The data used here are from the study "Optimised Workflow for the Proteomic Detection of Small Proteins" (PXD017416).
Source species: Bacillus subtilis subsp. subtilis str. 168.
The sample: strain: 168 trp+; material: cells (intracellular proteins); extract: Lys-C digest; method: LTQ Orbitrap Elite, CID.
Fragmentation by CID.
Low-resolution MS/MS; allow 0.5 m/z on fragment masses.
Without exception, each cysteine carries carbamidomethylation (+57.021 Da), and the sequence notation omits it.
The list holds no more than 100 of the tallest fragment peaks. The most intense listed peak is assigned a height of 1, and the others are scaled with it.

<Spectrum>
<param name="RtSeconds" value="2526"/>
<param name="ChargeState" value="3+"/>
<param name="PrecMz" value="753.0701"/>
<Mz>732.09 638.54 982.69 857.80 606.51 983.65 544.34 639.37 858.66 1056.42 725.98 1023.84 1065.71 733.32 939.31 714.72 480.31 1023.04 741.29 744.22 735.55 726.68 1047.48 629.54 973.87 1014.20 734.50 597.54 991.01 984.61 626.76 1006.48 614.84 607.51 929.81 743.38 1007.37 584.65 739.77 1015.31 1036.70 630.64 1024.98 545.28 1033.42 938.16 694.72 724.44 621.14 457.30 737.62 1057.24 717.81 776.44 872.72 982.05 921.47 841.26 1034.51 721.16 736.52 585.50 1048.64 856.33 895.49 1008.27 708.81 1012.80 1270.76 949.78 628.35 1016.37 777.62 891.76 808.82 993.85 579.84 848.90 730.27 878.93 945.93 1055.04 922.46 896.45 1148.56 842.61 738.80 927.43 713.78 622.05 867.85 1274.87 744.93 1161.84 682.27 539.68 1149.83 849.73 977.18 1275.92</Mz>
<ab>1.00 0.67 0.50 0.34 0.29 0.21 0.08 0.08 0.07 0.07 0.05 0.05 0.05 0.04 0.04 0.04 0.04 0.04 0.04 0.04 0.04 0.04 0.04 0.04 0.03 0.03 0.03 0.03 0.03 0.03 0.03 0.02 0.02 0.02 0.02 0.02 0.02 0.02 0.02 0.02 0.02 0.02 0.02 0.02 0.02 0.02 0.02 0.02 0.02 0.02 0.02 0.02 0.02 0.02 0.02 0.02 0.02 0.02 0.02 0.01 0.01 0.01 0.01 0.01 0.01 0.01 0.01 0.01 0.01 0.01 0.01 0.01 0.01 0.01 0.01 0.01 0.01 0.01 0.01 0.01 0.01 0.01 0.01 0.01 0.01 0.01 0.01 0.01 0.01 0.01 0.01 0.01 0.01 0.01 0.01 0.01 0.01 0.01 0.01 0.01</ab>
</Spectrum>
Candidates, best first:
1) LVGIITNRDLRFISDYSM[+15.9949]K, probability 55%
2) another sequence or form, probability 45%
Precursor neutral mass: 2256.188 Da
Labelled peaks: 544.34 (y4); 545.28 (y4 13C); 597.54 (b6); 638.54 (y10^2+); 857.80 (b15^2+); 939.31 (b16^2+); 982.69 (b17^2+ or b9); 1006.48 (y8); 1023.04 (y17^2+)